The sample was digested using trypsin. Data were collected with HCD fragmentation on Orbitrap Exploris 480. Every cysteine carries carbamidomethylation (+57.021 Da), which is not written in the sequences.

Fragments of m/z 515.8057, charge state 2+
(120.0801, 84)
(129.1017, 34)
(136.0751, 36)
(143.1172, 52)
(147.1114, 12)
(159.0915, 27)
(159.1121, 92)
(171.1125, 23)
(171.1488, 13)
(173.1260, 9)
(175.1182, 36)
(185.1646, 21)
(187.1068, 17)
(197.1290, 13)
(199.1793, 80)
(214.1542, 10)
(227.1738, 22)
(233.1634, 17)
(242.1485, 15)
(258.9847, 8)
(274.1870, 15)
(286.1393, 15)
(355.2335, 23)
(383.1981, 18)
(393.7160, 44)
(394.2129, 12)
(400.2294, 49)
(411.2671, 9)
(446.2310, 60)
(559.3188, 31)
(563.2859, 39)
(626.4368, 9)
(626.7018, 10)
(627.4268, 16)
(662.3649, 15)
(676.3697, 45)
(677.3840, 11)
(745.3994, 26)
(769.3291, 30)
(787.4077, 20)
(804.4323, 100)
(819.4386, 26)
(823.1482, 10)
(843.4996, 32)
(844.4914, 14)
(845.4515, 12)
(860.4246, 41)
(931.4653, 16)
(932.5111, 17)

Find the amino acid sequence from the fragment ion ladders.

Precursor m/z 515.8057, charge 2+, neutral mass 1029.597 Da.

The y series is read from the C-terminus and starts from water plus a proton (19.018):
y1 175.1182: +156.1004 = R
y3 400.2294: +225.1112 = a gap that may be P + Q (this step gives no order)
y4 563.2859: +163.0565 = Y
y5 676.3697: +113.0838 = L/I
y6 804.4323: +128.0626 = Q
From the final y ion to the whole peptide (MH+): 226.17 = tentatively L/I + L/I

The b ladder begins at 1.007 (a proton) and is read from the N-terminus:
b2 227.1738: +226.1665 = tentatively L/I + L/I
b3 355.2335: +128.0597 = Q

Sequence with mass gaps: [226.1665]QLY[225.1112]R. Each L may be isoleucine.

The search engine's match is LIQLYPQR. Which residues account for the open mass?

The gap of 226.1665 is LI, calculated 226.168.
The gap of 225.1112 is PQ, calculated 225.111.
Peptide mass: 1029.597 Da (calculated).

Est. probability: 98%
Annotated peaks: 136.0751 is Imm-Y, 175.1182 is y1, 199.1793 is a2, 227.1738 is b2, 355.2335 is b3, 383.1981 is y3-NH3, 394.2129 is y6-NH3(2+), 400.2294 is y3, 563.2859 is y4, 676.3697 is y5, 787.4077 is y6-NH3, 804.4323 is y6